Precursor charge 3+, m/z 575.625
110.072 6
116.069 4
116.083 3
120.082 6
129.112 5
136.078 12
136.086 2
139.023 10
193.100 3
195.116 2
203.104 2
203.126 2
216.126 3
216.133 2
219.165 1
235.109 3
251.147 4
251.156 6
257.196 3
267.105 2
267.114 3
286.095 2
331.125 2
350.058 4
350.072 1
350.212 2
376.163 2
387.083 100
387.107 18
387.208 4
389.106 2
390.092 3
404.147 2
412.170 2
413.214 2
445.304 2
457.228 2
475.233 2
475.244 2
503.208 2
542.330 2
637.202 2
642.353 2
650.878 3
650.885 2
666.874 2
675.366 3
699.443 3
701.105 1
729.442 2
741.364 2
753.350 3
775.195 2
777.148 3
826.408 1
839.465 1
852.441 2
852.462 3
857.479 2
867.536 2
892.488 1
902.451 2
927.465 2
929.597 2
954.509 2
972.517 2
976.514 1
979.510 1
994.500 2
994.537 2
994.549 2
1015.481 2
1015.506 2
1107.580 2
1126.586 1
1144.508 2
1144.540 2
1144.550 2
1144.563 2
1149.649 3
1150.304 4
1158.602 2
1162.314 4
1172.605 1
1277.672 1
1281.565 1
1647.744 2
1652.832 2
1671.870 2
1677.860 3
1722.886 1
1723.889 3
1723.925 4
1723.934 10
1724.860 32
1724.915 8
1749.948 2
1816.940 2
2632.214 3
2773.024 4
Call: [Gln->pyro-Glu]-QEYVLHVYEHLSKP
ID confidence: very high, 99%
Not ruled out: none
Modifications: cyclisation to pyroglutamate on the N-terminus | Formula: C81H117N19O23 | Theoretical neutral mass: 1723.8570 Da | Intensity explained: 23% | Protein: SLAM family member 7 (SLAMF7, Q9NQ25) | Location: 118-131 | Species: Homo sapiens | Measured neutral mass: 1723.853 Da | Residues the ladder does not order: Q1-Y3, L5-H6, L11-S12
Matched peaks:
* 110.072 = immonium H
* 116.069 = y1+
* 136.078 = immonium Y
* 376.163 = a3+
* 387.107 = b3-NH3+
* 404.147 = b3+
* 503.208 = b4+
* 741.364 = b12++
* 753.350 = b6+
* 852.441 = b7+
* 954.509 = y8-H2O+
* 972.517 = y8+
* 1015.481 = b8+
* 1144.540 = b9+
* 1281.565 = b10+
* 1724.860 = precursor+

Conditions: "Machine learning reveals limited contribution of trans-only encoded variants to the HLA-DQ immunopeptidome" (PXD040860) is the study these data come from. Source organism: Homo sapiens. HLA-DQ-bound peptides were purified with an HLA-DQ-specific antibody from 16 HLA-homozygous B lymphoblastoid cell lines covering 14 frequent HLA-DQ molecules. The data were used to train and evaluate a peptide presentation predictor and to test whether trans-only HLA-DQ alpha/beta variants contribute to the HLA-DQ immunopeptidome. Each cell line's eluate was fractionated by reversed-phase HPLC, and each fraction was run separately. Conditions of this sample: run type: fraction series; strain: IHW09072; material: HLA-homozygous B lymphoblastoid cells; medium: RPMI with 15% fetal bovine serum and sodium pyruvate; extract: HLA-DQ-bound peptides (SPVL3 antibody affinity eluate); fraction: RP-HPLC fraction 24. Digestion: none; peptides measured without protease treatment. Instrument of acquisition: TripleTOF 5600.